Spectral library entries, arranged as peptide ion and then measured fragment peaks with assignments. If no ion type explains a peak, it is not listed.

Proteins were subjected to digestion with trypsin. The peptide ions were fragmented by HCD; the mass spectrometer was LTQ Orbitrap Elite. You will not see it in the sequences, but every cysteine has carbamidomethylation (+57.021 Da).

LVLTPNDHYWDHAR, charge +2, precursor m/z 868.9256
• {185.166, 39%} (a2)
• {213.159, 63%} (b2)
• {215.140, 26%} (internal LT)
• {326.247, 23%} (b3)
• {383.217, 50%} (y3)
• {427.299, 19%} (b4)
• {498.239, 17%} (y4)
• {655.787, 85%} (y10^2+)
• {684.322, 25%} (y5)
• {847.396, 32%} (y6)
• {859.938, 26%} (parent-H2O^2+)
• {860.431, 30%} (parent-NH3^2+)
• {984.454, 26%} (y7)
• {1310.583, 100%} (y10)
• {1411.618, 31%} (y11)
Reliability: 99%

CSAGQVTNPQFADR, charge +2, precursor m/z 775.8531
• {133.043, 12%} (a1)
• {159.076, 6%} (internal SA)
• {175.119, 45%} (y1)
• {186.089, 11%} (internal GQ)
• {220.076, 13%} (a2)
• {248.070, 19%} (b2)
• {257.124, 7%} (internal AGQ)
• {301.096, 28%} (b3-H2O)
• {319.109, 29%} (b3)
• {361.183, 18%} (y3)
• {376.128, 14%} (b4)
• {487.160, 8%} (b5-NH3)
• {504.191, 16%} (b5)
• {508.253, 19%} (y4)
• {586.234, 6%} (b6-NH3)
• {603.256, 10%} (b6)
• {715.347, 9%} (y6-H2O)
• {716.340, 6%} (y6-NH3)
• {733.363, 92%} (y6)
• {818.337, 14%} (b8)
• {847.411, 42%} (y7)
• {948.454, 100%} (y8)
• {1047.521, 73%} (y9)
• {1175.591, 17%} (y10)
• {1232.608, 61%} (y11)
• {1303.645, 26%} (y12)
Reliability: 99%

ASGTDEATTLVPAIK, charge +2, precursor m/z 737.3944
• {129.103, 43%} (y1-H2O)
• {130.086, 15%} (y1-NH3)
• {147.114, 17%} (y1)
• {159.077, 16%} (b2)
• {198.088, 9%} (b3-H2O)
• {414.163, 8%} (b5-H2O)
• {428.288, 100%} (y4)
• {527.361, 17%} (y5)
• {543.207, 9%} (b6-H2O)
• {640.451, 12%} (y6)
• {728.383, 19%} (parent-H2O^2+)
• {741.491, 18%} (y7)
• {842.540, 29%} (y8)
• {913.568, 25%} (y9)
• {929.427, 11%} (b10-H2O)
• {1042.623, 16%} (y10)
• {1157.649, 20%} (y11)
Reliability: 99%

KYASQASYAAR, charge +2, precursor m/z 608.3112
• {175.120, 17%} (y1)
• {567.282, 19%} (y5)
• {599.807, 34%} (parent-NH3^2+)
• {638.317, 24%} (y6)
• {766.377, 23%} (y7)
• {853.423, 40%} (y8)
• {924.447, 100%} (y9)
• {1087.532, 63%} (y10)
Reliability: 99%